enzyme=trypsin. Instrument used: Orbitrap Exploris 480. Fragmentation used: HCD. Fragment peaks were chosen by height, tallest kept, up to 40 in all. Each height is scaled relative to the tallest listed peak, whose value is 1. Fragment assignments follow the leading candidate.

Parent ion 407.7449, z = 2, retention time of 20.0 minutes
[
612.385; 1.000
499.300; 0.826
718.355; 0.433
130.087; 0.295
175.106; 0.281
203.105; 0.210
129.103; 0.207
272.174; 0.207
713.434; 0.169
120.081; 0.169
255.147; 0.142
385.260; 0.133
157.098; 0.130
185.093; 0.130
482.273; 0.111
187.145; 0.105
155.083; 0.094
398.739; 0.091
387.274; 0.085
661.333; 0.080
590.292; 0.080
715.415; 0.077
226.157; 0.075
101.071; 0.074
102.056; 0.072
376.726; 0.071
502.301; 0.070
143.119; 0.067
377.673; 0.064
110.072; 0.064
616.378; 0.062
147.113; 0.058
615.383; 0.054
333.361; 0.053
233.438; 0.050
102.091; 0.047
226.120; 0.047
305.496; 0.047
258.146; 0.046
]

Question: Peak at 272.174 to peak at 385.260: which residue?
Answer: It works out to 113.086, which fits leucine or isoleucine (L/I) (residue mass 113.084).

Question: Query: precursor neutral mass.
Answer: From (m/z − 1.00728) × 2 we get 813.475 Da.

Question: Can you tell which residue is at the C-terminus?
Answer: Arginine (R).

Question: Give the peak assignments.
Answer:
- a_2, 175.11
- b_2-H2O, 185.09
- b_2, 203.11
- y_2-NH3, 255.15
- y_2, 272.17
- y_3, 385.26
- precursor-H2O++, 398.74
- y_4-NH3, 482.27
- y_4, 499.30
- y_5, 612.39
- y_6, 713.43

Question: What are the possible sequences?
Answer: TTINLPR, 99%

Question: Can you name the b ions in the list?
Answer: b2.